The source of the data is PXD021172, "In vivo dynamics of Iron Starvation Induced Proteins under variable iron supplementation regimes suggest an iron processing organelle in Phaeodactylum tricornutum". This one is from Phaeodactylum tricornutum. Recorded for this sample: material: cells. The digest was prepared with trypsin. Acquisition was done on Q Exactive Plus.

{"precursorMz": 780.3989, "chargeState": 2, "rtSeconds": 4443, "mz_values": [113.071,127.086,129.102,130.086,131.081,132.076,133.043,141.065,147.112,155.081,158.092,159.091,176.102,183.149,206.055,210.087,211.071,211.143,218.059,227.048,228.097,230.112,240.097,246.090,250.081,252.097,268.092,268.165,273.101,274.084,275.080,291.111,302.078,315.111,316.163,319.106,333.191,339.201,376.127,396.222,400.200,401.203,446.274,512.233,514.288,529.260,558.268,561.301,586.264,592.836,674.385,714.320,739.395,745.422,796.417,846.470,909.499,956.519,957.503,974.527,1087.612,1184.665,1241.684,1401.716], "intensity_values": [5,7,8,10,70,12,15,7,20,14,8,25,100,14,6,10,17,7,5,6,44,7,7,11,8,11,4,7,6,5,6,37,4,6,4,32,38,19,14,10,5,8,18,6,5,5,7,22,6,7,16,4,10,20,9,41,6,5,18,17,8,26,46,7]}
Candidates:
1. [Carbamidomethyl]-TC[Carbamidomethyl]GPLQTALDLWK, moderate, 70%
Neutral mass: 1558.783 Da
Fragment annotation:
127.086 → int GP-CO
129.102 → y1-H2O
130.086 → y1-NH3
131.081 → a1
133.043 → imm C(cam)
147.112 → y1
155.081 → int GP
159.091 → imm W
183.149 → int PL-CO
211.143 → int PL
218.059 → int C[Carbamidomethyl]G
230.112 → int QT
268.165 → int GPL
291.111 → a2
315.111 → int C[Carbamidomethyl]GP
316.163 → y2-NH3
319.106 → b2
333.191 → y2
339.201 → int PLQ
376.127 → b3
396.222 → int GPLQ
401.203 → int TALD
446.274 → y3
558.268 → a5
561.301 → y4
586.264 → b5
592.836 → y10²⁺
674.385 → y5
714.320 → b6
745.422 → y6
846.470 → y7
956.519 → y8-H2O
957.503 → y8-NH3
974.527 → y8
1087.612 → y9
1184.665 → y10
1241.684 → y11
1401.716 → y12